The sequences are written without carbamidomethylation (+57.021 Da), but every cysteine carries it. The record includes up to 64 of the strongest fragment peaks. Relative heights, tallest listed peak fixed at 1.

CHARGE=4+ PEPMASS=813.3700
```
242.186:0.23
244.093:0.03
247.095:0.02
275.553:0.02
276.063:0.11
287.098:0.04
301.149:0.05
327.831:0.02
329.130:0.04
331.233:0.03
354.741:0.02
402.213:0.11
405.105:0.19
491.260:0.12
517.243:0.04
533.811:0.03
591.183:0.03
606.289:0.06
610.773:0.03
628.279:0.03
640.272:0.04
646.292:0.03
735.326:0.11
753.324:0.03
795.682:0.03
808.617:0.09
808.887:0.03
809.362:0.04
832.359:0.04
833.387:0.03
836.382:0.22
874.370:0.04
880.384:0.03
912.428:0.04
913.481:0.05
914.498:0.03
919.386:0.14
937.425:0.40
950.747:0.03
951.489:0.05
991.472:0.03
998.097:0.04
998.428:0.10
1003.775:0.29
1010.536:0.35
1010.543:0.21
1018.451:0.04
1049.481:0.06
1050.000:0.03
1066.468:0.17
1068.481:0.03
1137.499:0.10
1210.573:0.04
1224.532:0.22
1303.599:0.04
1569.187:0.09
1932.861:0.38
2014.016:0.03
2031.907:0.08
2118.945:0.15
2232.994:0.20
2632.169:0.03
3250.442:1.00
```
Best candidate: LKCDEWSVNSVGKIECVSAETTEDCIAK with a sodium ion in place of a proton (+21.982 Da); the site is not settled
Chance of being right: 0.90
Assigned peaks: {"y3 +IAK": 331.233, "y4 +C": 491.260, "y5 +D": 606.289, "y6 +E": 735.326, "y7 +T": 836.382, "y8 +T": 937.425, "y9 +E": 1066.468, "y10 +A": 1137.499, "y11 +S": 1224.532, "y15^2": 874.370, "y17 +GK": 1932.861, "y18 +V": 2031.907, "y19 +S": 2118.945, "y20 +N": 2232.994, "y26^3": 1003.775, "y27^2 +K": 1569.187, "b2 +LK": 242.186, "b3 +C": 402.213, "b4 +D": 517.243, "b5 +E": 646.292, "b6 +W": 832.359, "b7 +S": 919.386, "b8 +V": 1018.451, "b5-H2O": 628.279, "precursor": 3250.442, "internal-CD": 276.063, "internal-SVN": 301.149, "internal-CDE": 405.105, "internal-CDEW": 591.183}

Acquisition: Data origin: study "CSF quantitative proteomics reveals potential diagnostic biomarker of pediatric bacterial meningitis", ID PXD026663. Biological source: Homo sapiens. The sample: material: cerebrospinal fluid. Cleaved with trypsin. What were the spectra measured on? Q Exactive. Charge deconvolution was applied to those fragments whose charge was readable.